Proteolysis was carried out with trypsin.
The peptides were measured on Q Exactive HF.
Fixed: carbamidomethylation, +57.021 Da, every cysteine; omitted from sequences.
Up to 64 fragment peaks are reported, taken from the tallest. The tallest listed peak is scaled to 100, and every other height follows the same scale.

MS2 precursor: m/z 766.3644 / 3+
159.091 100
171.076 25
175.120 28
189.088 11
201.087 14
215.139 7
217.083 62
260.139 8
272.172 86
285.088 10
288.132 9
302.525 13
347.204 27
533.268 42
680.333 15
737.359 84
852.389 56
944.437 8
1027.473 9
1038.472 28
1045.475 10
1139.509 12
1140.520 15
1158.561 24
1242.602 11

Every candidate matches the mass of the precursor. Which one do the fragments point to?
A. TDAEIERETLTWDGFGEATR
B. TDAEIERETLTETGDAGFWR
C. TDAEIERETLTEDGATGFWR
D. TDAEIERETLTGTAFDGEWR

(A)
Count the b and y ions that match: 12 for A, 7 for B, 8 for C and 7 for D.

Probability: 99%
Peak labels:
| m/z | ion |
|---|---|
| 159.091 | W immonium |
| 737.359 | y7+ |
| 217.083 | b2+ |
| 852.389 | y8+ |
| 533.268 | y5+ |
| 175.120 | y1+ |
| 1038.472 | y9+ |
| 347.204 | y3+ |
| 1158.561 | b10+ |
| 1140.520 | y10+ isotope |
| 680.333 | y6+ |
| 201.087 | int. AE |
| 1139.509 | y10+ |
| 189.088 | a2+ |
| 1242.602 | b11-NH3+ |
| 1045.475 | b9+ |
| 1027.473 | b9-H2O+ |
| 944.437 | b8+ |
| 215.139 | int. TL |